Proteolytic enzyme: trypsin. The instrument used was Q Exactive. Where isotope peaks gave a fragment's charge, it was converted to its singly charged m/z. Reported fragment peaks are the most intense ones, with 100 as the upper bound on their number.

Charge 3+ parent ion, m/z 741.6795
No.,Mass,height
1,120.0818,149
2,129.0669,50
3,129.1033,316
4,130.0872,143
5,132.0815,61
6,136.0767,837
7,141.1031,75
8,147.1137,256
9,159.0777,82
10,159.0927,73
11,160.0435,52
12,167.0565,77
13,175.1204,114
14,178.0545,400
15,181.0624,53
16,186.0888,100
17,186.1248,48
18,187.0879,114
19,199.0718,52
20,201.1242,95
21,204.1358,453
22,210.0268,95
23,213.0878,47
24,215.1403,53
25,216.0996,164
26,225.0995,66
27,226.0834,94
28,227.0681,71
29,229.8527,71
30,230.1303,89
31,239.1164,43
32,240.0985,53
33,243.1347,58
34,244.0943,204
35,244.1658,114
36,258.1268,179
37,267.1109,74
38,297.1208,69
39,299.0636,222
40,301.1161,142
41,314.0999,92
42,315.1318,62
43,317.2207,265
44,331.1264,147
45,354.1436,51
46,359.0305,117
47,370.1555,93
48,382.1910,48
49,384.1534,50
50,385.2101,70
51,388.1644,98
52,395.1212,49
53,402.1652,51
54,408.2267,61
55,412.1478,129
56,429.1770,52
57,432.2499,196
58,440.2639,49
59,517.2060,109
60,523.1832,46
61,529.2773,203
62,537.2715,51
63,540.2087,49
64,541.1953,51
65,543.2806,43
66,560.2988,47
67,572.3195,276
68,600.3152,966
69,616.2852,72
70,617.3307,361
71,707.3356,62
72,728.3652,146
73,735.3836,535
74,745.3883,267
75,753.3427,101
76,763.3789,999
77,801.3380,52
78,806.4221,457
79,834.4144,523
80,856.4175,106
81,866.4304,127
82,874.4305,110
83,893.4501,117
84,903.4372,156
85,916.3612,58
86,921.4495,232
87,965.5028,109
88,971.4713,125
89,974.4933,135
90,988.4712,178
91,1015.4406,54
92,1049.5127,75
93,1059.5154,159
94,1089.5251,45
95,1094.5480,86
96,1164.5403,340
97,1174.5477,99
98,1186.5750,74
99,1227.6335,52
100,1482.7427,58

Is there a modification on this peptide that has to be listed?
No, nothing to report.

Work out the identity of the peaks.
147.11 → y1+ +K
204.14 → y2+ +G
317.22 → y3+ +L
432.25 → y4+ +D
617.33 → y6+ +GQ
745.39 → y7+ +Q
874.43 → y8+ +E
988.47 → y9+ +N
1059.52 → y10+ +A
1174.55 → y11+ +D
529.28 → b5+
600.32 → b6+ +A
763.38 → b7+ +Y
382.19 → b7++
834.41 → b8+ +A
921.45 → b9+ +S
1049.51 → b10+ +Q
1164.54 → b11+ +D
129.10 → y1-H2O+
130.09 → y1-NH3+
186.12 → y2-H2O+
543.28 → y5-NH3+
728.37 → y7-NH3+
856.42 → y8-H2O+
903.44 → b9-H2O+
572.32 → a6+
735.38 → a7+
806.42 → a8+
893.45 → a9+
129.07 → internal GA
159.08 → internal AS
186.09 → internal AN
201.12 → internal SL
216.10 → internal SQ
244.09 → internal QD
301.12 → internal DAN
315.13 → internal QDA
331.13 → internal SQD
402.17 → internal ASQD
429.18 → internal QDAN
136.08 → Y immonium

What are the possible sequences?
RDSLGAYASQDANEQGQDLGK
Certainty: 0.99
Lower-ranked matches: none found